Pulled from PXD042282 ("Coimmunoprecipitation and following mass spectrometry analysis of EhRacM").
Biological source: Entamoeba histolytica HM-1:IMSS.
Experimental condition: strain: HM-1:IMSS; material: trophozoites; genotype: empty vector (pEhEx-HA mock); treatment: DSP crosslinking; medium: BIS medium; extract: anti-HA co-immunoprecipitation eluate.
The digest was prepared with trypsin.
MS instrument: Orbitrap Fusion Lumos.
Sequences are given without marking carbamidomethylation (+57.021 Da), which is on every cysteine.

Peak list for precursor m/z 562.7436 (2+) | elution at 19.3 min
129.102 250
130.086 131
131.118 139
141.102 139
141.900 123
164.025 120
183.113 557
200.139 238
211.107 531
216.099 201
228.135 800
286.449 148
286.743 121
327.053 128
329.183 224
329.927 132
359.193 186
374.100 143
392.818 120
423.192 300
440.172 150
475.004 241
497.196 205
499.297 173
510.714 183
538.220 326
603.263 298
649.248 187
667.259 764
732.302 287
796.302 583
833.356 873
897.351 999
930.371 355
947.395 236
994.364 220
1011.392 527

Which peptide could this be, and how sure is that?
LNTEEDM(ox)EK
ID confidence: high

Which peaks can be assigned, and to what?
423.192 [y3], 538.220 [y4], 667.259 [y5], 796.302 [y6], 897.351 [y7], 1011.392 [y8], 228.135 [b2], 329.183 [b3], 129.102 [y1-18], 130.086 [y1-17], 359.193 [y3-64], 603.263 [y5-64], 649.248 [y5-18], 732.302 [y6-64], 833.356 [y7-64], 440.172 [y7-18^2+], 947.395 [y8-64], 994.364 [y8-17], 497.196 [y8-18^2+], 211.107 [b2-17], 200.139 [a2], 216.099 [NT internal]

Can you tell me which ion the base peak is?
The peak at m/z 897.351 is y7: the last 7 residues (TEEDMEK), charge 1+.

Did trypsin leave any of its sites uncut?
No, none.

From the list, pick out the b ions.
b2 and b3.

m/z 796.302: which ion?
The peak at m/z 796.302 is y6: the last 6 residues (EEDMEK), charge 1+.